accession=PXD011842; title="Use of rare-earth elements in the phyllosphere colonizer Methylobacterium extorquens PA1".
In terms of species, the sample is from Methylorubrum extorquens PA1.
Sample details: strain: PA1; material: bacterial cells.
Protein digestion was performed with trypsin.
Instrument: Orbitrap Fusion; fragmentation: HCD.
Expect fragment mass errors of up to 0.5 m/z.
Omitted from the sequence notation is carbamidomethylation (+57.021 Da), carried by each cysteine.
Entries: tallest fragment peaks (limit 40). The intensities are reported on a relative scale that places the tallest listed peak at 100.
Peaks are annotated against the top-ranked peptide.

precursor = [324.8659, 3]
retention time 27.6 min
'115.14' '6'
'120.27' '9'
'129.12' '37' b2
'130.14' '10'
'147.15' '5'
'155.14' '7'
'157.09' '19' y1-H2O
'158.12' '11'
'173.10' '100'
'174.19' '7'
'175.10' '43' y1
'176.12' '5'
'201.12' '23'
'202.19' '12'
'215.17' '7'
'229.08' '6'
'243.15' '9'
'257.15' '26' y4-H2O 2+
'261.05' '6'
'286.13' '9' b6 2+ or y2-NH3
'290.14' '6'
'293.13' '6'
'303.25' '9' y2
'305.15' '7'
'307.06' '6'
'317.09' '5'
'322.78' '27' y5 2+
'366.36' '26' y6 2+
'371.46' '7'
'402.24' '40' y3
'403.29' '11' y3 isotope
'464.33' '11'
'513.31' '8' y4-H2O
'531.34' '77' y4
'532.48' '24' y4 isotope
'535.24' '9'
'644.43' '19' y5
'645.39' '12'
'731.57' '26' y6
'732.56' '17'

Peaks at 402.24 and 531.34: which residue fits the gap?
The gap amounts to 129.10; the matching residue is glutamate (E) at residue mass 129.04.

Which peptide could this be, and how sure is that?
1. GALSLEVKR (99%)

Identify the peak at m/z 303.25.
At m/z 303.25 the ion is y2, which denotes the last 2 residues (KR), charge 1+.

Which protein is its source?
Flagellar motor protein MotA (BK022_09820, A0A1S1P1C1), residues 116 to 124 (other genes whose proteins hold it: 1).

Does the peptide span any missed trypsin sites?
Cleavage was missed after K8, for a total of 1.